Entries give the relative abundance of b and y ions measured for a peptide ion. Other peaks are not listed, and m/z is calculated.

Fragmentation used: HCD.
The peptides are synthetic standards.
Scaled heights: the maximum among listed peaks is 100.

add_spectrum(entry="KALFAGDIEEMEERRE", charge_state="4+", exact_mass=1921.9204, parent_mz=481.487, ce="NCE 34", mz_values=[148.0604,200.1394,230.6350,266.1681,294.6788,295.1562,304.1616,313.2234,359.6776,407.5240,425.1978,460.2918,489.7191,531.3289,554.2404,588.3504,610.7824,668.2959,696.8066,703.3774,732.3252,816.4614], intensity_values=[26,5,6,2,1,6,2,11,3,1,21,31,53,9,100,5,36,15,24,24,4,2], ann=["y1","b2","y3 2+","b5 2+","b6 2+","y4 2+","y2","b3","y5 2+","y9 3+","y6 2+","b4","y7 2+","b5","y8 2+","b6","y9 2+","y10 2+","y11 2+","b7","y12 2+","b8"])

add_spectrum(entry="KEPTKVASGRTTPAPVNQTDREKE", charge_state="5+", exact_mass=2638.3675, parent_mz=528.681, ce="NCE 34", mz_values=[148.0604,258.1448,276.1554,281.1532,292.6738,338.6667,342.2080,377.7265,389.1905,405.8703,419.5701,451.9210,453.2198,456.2453,461.9003,475.6001,507.9510,510.2412,540.9738,559.7755,561.2991,578.9881,584.3402,600.3063,608.3018,628.8515,629.3170,643.8204,652.9960,655.3568,676.3260,683.4086,686.0188,692.3468,712.8964,728.7171,745.7328,762.3997,777.3737,810.9570,867.9785,905.4323,943.4717,978.9903,1019.4752,1028.5245,1118.5437,1215.5964], intensity_values=[40,16,11,13,5,2,19,5,8,22,17,8,10,25,5,83,11,35,5,10,11,3,81,16,94,19,38,5,100,3,25,3,29,11,65,8,2,6,35,6,2,16,2,3,24,2,5,2], ann=["y1","b2","y2","y4 2+","b5 2+","y5 2+","b6 2+","b7 2+","y6 2+","y10 3+","b12 3+","b13 3+","y7 2+","b4","y12 3+","b14 3+","b15 3+","y8 2+","b16 3+","y9 2+","y4","b17 3+","b5","y16 3+","y10 2+","b12 2+","y17 3+","y11 2+","y18 3+","b19 3+","y5","b6","y19 3+","y12 2+","b14 2+","y20 3+","b21 3+","y21 3+","y6","b16 2+","b17 2+","y7","y17 2+","y18 2+","y8","y19 2+","y9","y10"])

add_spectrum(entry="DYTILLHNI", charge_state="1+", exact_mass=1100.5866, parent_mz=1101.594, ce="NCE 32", mz_values=[246.1448,279.0975,380.1452,383.2037,493.2293,496.2878,606.3134,609.3719,719.3974,856.4564,970.4993], intensity_values=[18,17,71,100,54,21,54,12,15,18,14], ann=["y2","b2","b3","y3","b4","y4","b5","y5","b6","b7","b8"])

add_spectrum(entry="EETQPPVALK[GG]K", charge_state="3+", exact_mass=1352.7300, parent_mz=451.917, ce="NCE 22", mz_values=[147.1128,251.6710,259.0925,287.1896,385.2502,389.2507,433.7766,488.1987,502.3347,548.3297,573.3719,585.2515,672.4403,682.3043,769.4930,781.3727,852.4098,866.5458], intensity_values=[1,2,3,3,6,4,100,7,8,2,28,8,7,3,9,1,1,6], ann=["y1","y3 2+","b2","y4 2+","y6 2+","y2","y7 2+","b4","y3","y9 2+","y4","b5","y5","b6","y6","b7","b8","y7"])

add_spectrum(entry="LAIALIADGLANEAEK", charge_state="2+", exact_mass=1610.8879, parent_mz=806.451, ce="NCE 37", mz_values=[147.1128,185.1284,276.1554,298.2125,347.1925,369.2496,476.2351,482.3337,590.2780,595.4178,661.3151,774.3992,831.4207,946.4476,1017.4847,1130.5688,1243.6528,1314.6899], intensity_values=[7,75,8,100,17,96,14,23,25,1,25,5,28,17,33,19,6,5], ann=["y1","b2","y2","b3","y3","b4","y4","b5","y5","b6","y6","y7","y8","y9","y10","y11","y12","y13"])

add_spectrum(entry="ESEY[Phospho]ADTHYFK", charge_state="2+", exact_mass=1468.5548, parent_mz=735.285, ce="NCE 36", mz_values=[147.1128,217.0819,294.1812,346.1245,441.2112,457.2445,562.7261,594.3035,627.2474,670.7634,695.3511,810.3781,881.4152,1013.3248,1124.4448,1253.4874], intensity_values=[87,39,100,4,6,97,16,55,3,13,83,55,83,7,54,8], ann=["y1","b2","y2","b3","y7 2+","y3","y8 2+","y4","y9 2+","y10 2+","y5","y6","y7","b8","y8","y9"])

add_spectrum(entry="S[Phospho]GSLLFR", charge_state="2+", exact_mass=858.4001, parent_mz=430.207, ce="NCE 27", mz_values=[175.1190,225.0271,312.0591,322.1874,435.2714,548.3555,635.3875,692.4090], intensity_values=[13,3,10,49,100,51,7,4], ann=["y1","b2","b3","y2","y3","y4","y5","y6"])

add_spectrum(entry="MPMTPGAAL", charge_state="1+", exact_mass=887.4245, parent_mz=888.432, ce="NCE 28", mz_values=[229.1005,360.1410,428.2504,461.1887,529.2980,686.3000,757.3372], intensity_values=[3,7,100,24,14,12,16], ann=["b2","b3","y5","b4","y6","b7","b8"])

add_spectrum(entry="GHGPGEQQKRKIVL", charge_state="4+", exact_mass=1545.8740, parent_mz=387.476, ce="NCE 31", mz_values=[132.1019,195.0876,231.1703,252.1091,314.7289,349.1619,406.1833,432.5980,439.5776,442.8056,472.6004,497.2914,506.8349,535.2260,571.3562,599.8669], intensity_values=[39,100,11,45,3,4,35,23,7,11,19,5,16,11,11,49], ann=["y1","b2","y2","b3","y5 2+","b4","b5","y11 3+","b12 3+","y7 2+","b13 3+","y13 3+","y8 2+","b6","y9 2+","y10 2+"])